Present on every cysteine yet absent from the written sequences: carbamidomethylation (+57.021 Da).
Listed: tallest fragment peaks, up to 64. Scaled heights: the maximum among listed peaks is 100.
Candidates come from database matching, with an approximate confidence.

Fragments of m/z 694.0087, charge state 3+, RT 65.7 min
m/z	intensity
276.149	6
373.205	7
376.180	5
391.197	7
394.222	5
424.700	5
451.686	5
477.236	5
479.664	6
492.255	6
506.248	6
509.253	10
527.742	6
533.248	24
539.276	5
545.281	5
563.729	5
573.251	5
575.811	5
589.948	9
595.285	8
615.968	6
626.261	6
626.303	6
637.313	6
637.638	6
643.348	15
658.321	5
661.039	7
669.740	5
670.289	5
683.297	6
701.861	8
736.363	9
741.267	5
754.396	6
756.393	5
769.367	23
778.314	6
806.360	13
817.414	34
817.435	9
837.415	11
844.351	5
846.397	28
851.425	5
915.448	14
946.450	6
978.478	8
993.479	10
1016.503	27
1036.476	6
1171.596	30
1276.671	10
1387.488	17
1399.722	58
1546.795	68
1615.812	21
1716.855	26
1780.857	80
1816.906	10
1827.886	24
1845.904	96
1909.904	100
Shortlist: {"AVEM[Oxidation]SFNLRPICIPCTR": "99%"}
Modified residues: oxidation on M4; Chemical formula: C88H146N26O26S3; Calculated mass: 2079.0064 Da; Backbone bonds with an ion: 9 of 16; Precursor neutral mass: 2079.004 Da; Stretches of unproven order: A1-V2, L8-R9, P10-I11, C12-I13, P14-R17
Fragment matches: 533.248 (y4), 643.348 (y10^2), 778.314 (b7-NH3), 806.360 (y6), 817.414 (y13^2), 946.450 (y15-H2O^2), 1016.503 (y8), 1399.722 (y11), 1546.795 (y12), 1615.812 (y13-H2O), 1716.855 (y14-CH4SO), 1780.857 (y14), 1845.904 (y15-CH4SO), 1909.904 (y15)

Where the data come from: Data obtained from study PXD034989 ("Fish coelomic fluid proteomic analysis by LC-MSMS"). For digestion, trypsin was used. Spectra were acquired on timsTOF Pro.